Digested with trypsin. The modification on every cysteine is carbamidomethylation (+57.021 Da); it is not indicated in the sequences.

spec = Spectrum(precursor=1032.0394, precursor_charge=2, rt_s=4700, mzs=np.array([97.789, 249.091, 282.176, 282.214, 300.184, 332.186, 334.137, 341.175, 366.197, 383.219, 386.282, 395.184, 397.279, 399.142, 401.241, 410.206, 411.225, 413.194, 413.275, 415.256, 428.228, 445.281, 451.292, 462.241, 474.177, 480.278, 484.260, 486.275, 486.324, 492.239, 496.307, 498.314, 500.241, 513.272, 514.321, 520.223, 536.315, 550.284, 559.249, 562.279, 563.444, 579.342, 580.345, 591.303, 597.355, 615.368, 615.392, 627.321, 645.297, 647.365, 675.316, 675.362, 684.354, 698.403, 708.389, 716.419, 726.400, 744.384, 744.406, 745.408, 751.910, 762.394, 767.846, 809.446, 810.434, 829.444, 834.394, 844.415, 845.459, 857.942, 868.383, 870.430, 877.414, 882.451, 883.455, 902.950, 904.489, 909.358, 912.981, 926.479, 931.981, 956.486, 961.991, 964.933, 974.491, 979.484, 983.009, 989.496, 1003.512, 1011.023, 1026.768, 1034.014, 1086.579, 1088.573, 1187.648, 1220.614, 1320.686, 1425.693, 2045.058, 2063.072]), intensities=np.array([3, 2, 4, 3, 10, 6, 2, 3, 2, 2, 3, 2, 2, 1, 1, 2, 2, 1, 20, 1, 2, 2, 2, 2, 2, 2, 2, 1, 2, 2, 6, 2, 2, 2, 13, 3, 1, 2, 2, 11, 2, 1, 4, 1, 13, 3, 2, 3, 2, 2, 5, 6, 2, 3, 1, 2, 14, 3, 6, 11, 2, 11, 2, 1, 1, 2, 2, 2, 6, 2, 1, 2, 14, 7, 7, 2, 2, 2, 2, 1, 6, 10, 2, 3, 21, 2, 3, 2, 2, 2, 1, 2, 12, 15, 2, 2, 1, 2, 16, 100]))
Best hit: VTVLTTETEIVDSLTEGQK (99%)
Calculated mass: 2062.0681 Da | Explained intensity: 59% | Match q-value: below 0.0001 | Precursor neutral mass: 2062.064 Da | Residues the ladder does not order: V1-T2, I10-V11, T15-E16, G17-K19
Ion assignments: b(3)-H2O (282.176), b(3) (300.184), y(3) (332.186), b(4) (413.275), int TVLT (415.256), a(5) (486.324), b(5)-H2O (496.307), b(5) (514.321), y(5) (562.279), b(6)-H2O (597.355), b(6) (615.368), y(6) (675.362), a(7) (716.419), b(7)-H2O (726.400), y(7)-H2O (744.384), b(7) (744.406), y(7) (762.394), b(8) (845.459), y(8) (877.414), y(16)^2+ (882.451), y(17)^2+ (931.981), b(9)-H2O (956.486), b(9) (974.491), prec (2063.072)